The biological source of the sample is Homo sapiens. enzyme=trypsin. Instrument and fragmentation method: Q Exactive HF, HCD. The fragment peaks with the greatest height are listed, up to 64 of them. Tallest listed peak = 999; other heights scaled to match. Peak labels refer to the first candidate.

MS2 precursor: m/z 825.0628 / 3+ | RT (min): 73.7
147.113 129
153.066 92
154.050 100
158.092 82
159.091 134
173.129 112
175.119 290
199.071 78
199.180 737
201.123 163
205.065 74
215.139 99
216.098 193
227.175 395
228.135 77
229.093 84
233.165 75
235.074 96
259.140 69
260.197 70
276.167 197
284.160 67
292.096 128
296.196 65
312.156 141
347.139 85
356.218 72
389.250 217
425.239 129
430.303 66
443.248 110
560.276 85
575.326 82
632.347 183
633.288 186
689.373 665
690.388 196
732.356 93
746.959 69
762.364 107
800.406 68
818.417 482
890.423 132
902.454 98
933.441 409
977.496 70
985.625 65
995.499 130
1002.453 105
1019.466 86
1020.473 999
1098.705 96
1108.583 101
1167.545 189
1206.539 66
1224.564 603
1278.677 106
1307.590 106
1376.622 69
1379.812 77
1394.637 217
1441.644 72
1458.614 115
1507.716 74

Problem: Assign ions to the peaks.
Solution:
mz,ion
1020.473,y9
199.180,a2
689.373,y6
1224.564,y11
818.417,y7
933.441,y8
227.175,b2
175.119,y1
389.250,y3
1394.637,y13-CH4SO
276.167,y2
216.098,int(SQ)
1167.545,y10
632.347,y5
201.123,int(SL)
159.091,imm. W
425.239,b4-H2O
292.096,int(SM(ox)G)
1458.614,y13
173.129,int(SL-CO)
443.248,b4
1002.453,y9-H2O
215.139,int(LT)
902.454,b8
235.074,int(SM(ox))
347.139,int(SQM)
158.092,y1-NH3
575.326,y4
1507.716,y14-CH4SO
205.065,int(M(ox)G)
356.218,b3
259.140,y2-NH3
800.406,y7-H2O
1206.539,y11-H2O

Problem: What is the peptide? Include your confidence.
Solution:
#1 LIESLSQMLSM(ox)GFSDEGGWLTR, 90%
#2 LIESLSQM(ox)LSMGFSDEGGWLTR, 10%
Localization is not certain.

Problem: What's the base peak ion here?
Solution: m/z 1020.473 = y9; the last 9 residues (SDEGGWLTR), charge 1+.

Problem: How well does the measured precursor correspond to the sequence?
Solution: Expected m/z 825.0628; deviation 0.0 ppm.

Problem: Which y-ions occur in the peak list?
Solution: y1, y2, y3, y4, y5, y6, y7, y8, y9, y10, y11 and y13.

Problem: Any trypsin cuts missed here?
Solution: The peptide contains none.